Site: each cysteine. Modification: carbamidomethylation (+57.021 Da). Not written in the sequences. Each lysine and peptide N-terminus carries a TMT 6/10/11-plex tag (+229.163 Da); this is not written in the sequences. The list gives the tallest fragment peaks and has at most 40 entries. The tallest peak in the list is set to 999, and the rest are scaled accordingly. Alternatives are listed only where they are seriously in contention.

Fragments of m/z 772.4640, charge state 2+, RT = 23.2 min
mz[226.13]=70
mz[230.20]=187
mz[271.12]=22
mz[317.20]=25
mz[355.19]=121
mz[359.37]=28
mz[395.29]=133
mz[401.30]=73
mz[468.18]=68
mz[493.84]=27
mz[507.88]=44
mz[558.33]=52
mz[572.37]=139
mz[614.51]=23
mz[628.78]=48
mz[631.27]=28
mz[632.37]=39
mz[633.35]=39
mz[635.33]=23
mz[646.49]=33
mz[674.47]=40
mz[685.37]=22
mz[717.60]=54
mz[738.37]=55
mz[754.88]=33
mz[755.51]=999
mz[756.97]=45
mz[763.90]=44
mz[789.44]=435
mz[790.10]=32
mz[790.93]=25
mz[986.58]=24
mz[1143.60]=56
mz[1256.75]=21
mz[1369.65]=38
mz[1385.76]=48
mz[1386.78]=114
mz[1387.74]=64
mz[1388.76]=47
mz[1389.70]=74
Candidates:
1. SKDPQEILR, probability 99%
Molecular formula: C62[13C]8H120N16[15N]2O20; Calculated monoisotopic mass: 1542.9135 Da; Precursor mass error: -0.1 ppm; Intensity explained: 57%; Backbone bonds with an ion: 6 of 8; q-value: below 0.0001; Protein: Cholinesterase (Bche, Q03311); Position in protein: 295-303; Organism: Mus musculus; Observed mass: 1542.913 Da
Ion assignments:
401.30	y(3)
755.51	y(6)
614.51	y(8)^2
317.20	b(1)
674.47	b(2)
789.44	b(3)
1143.60	b(6)
572.37	b(6)^2
1256.75	b(7)
1369.65	b(8)
271.12	y(2)-17
738.37	y(6)-17
646.49	a(2)
986.58	a(5)

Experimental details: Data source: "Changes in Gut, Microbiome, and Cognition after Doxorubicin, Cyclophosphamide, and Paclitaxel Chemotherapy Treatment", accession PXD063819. Taxon: Mus musculus. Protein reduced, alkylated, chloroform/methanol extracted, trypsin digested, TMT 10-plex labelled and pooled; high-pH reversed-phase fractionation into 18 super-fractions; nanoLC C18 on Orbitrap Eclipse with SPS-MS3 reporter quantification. Peptides were generated by digestion with trypsin. The instrument in this experiment was Orbitrap Eclipse. Expect fragment mass errors of up to 0.5 m/z.